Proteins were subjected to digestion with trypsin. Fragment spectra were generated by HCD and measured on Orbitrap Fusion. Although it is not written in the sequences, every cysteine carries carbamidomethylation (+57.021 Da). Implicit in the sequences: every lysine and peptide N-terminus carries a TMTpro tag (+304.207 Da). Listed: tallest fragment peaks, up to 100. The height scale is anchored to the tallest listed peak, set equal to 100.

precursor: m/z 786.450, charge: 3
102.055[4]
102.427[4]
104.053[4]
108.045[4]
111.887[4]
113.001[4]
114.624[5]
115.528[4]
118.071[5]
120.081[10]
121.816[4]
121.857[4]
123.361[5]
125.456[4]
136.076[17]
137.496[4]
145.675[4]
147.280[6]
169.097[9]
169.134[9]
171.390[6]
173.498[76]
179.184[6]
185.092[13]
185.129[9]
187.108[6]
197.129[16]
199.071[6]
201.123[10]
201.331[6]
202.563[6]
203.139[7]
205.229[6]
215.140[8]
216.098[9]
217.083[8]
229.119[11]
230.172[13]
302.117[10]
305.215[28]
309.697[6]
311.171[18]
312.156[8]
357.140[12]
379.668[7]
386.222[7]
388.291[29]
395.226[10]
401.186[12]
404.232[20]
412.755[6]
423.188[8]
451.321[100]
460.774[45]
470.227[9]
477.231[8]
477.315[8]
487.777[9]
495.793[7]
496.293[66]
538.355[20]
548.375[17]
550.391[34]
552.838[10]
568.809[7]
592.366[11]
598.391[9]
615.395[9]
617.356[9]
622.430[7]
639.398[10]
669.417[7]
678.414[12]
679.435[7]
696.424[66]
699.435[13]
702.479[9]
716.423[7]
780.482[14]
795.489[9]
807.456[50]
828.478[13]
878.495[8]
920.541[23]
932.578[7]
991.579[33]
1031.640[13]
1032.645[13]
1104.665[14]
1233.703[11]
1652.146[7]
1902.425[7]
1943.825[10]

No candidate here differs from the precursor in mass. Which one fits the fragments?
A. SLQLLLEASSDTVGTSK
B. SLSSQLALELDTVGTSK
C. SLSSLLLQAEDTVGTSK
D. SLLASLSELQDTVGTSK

B: SLSSQLALELDTVGTSK. Looking at matched b and y ions, we get 5 for A, 11 for B, 6 for C and 5 for D.

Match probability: 0.99
Labelled peaks: y1 at 451.321 | y2 at 538.355 | y3 at 639.398 | y4 at 696.424 | y5 at 795.489 | b3 at 592.366 | b5 at 807.456 | b6 at 920.541 | b7 at 991.579 | b8 at 1104.665 | b9 at 1233.703 | y4-H2O at 678.414 | immonium E at 102.055 | cleaved tag at 305.215